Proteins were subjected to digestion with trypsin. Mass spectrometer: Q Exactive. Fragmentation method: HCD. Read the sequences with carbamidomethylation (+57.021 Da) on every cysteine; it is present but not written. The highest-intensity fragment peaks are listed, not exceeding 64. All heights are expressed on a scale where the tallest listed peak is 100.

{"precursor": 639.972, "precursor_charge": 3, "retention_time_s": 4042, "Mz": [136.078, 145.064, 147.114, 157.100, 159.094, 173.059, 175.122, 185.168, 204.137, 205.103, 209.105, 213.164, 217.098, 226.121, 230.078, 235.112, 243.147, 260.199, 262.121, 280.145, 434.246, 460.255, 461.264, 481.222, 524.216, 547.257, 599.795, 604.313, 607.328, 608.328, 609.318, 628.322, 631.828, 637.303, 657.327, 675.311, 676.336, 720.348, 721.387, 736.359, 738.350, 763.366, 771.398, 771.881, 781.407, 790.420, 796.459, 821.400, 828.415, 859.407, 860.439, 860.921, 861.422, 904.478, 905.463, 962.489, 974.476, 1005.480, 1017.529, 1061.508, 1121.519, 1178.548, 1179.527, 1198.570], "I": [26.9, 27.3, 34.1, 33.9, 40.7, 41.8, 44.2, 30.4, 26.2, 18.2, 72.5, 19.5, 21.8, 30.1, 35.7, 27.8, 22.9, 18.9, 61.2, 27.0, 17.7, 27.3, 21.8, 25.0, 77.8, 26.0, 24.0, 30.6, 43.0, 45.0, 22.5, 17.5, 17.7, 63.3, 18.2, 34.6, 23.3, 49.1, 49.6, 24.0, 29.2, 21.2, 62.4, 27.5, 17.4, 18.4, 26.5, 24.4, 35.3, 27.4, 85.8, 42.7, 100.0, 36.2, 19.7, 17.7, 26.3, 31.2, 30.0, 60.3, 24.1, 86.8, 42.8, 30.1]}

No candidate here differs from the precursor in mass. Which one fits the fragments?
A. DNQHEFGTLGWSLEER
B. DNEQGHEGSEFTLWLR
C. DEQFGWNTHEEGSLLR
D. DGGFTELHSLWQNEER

Choice D (DGGFTELHSLWQNEER). Matched b and y ion counts: 2 for A, 2 for B, 1 for C and 9 for D.

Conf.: 0.99
Fragment annotation:
m/z 145.064: a2+
m/z 159.094: imm W
m/z 173.059: b2+
m/z 175.122: y1+
m/z 230.078: b3+
m/z 547.257: y4+
m/z 599.795: y9++
m/z 675.311: y5+
m/z 974.476: y7+
m/z 1061.508: y8+
m/z 1198.570: y9+